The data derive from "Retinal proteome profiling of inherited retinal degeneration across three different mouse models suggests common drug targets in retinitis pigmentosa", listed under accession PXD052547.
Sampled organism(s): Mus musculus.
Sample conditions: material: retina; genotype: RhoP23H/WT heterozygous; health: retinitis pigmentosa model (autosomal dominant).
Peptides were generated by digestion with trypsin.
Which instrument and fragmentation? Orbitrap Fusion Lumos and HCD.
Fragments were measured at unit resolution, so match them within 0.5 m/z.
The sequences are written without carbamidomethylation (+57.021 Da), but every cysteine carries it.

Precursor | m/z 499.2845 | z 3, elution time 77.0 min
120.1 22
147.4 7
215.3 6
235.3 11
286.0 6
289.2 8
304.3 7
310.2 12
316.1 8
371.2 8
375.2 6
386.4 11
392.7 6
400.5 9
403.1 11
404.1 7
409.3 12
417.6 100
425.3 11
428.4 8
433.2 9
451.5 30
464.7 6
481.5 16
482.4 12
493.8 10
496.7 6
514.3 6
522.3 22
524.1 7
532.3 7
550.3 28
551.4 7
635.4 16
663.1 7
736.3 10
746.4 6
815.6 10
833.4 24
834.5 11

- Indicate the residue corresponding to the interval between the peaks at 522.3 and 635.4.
  Gap: 113.1 | Match: leucine or isoleucine (L/I) | Residue mass: 113.1

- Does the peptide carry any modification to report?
  No modification to report.

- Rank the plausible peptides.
  FSTDVLPTLLVYK
Probability correct: 0.99

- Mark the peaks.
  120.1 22 imm(F)
147.4 7 none
215.3 6 none
235.3 11 b2+
286.0 6 none
289.2 8 none
304.3 7 none
310.2 12 y2+
316.1 8 none
371.2 8 none
375.2 6 none
386.4 11 none
392.7 6 none
400.5 9 none
403.1 11 none
404.1 7 none
409.3 12 y3+
417.6 100 y7++
425.3 11 none
428.4 8 none
433.2 9 b4-H2O+
451.5 30 b4+
464.7 6 none
481.5 16 none
482.4 12 none
493.8 10 none
496.7 6 none
514.3 6 none
522.3 22 y4+
524.1 7 none
532.3 7 b5-H2O+
550.3 28 b5+
551.4 7 b5+ isotope
635.4 16 y5+
663.1 7 none
736.3 10 y6+
746.4 6 none
815.6 10 none
833.4 24 y7+
834.5 11 y7+ isotope